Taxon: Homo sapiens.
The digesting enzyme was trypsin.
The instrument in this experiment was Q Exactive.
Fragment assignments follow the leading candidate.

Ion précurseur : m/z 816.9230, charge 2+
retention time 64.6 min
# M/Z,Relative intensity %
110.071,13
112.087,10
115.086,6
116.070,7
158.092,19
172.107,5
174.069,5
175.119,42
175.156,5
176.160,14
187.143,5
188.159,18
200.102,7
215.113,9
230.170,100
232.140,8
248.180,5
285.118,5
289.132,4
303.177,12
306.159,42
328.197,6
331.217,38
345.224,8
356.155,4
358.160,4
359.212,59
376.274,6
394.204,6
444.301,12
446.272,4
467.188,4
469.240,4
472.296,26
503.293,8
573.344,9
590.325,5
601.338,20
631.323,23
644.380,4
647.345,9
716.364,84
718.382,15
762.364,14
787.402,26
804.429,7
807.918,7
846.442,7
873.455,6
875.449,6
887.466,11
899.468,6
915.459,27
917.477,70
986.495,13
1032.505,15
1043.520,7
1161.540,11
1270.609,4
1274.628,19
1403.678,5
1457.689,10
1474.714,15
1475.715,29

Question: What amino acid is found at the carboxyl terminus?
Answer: Arginine, i.e. R.

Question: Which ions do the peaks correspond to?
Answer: 175.119 (y1+) | 232.140 (y2+) | 345.224 (y3+) | 446.272 (y4+) | 503.293 (y5+) | 590.325 (y6+) | 647.345 (y7+) | 718.382 (y8+) | 846.442 (y9+) | 917.477 (y10+) | 1032.505 (y11+) | 1161.540 (y12+) | 1274.628 (y13+) | 359.212 (b1+) | 472.296 (b2+) | 601.338 (b3+) | 716.364 (b4+) | 787.402 (b5+) | 915.459 (b6+) | 986.495 (b7+) | 1043.520 (b8+) | 158.092 (y1-NH3+) | 215.113 (y2-NH3+) | 328.197 (y3-NH3+) | 899.468 (y10-H2O+) | 1270.609 (b11-H2O+) | 331.217 (a1+) | 444.301 (a2+) | 573.344 (a3+) | 887.466 (a6+) | 807.918 (prec-H2O++) | 172.107 (internal AQ-CO) | 200.102 (internal AQ) | 358.160 (internal LED) | 112.087 (Imm-R-NH3) | 230.170 (tag ion)

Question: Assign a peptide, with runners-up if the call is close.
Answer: (tmt)-ELEDAQAGSGTIGR (almost certain)